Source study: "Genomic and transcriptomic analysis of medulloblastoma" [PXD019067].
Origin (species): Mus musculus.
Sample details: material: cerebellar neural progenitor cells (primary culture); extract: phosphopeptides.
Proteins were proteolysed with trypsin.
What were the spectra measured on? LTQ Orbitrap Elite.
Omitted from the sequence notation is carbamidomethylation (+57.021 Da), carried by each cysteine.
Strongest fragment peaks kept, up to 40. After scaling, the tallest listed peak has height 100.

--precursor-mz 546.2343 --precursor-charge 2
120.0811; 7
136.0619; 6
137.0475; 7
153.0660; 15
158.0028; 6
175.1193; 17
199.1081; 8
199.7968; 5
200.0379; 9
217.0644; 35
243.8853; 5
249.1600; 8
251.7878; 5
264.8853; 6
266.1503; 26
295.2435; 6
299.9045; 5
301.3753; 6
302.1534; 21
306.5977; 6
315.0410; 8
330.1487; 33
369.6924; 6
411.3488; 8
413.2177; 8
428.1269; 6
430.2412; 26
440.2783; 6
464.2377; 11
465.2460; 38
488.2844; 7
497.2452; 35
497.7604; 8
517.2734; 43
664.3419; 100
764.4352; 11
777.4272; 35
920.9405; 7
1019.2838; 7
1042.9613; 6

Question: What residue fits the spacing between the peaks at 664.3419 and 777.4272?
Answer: Observed 113.0853, residue mass 113.0841, matched to leucine or isoleucine (L/I).

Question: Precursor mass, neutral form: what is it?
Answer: Using (m/z − 1.00728) × 2, the mass is 1090.454 Da.

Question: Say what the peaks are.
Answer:
175.1193 → y1 +R
430.2412 → y4 +PAS
517.2734 → y5 +S
664.3419 → y6 +F
777.4272 → y7 +I
315.0410 → b2 +S[Phospho]M[Oxidation]
428.1269 → b3 +I
413.2177 → y4-NH3
217.0644 → b2-H3PO4
330.1487 → b3-H3PO4
497.2452 → precursor-H3PO4^2+
120.0811 → Imm-F

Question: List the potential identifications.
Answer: S[Phospho]M[Oxidation]IFSPASR (confidence 99%)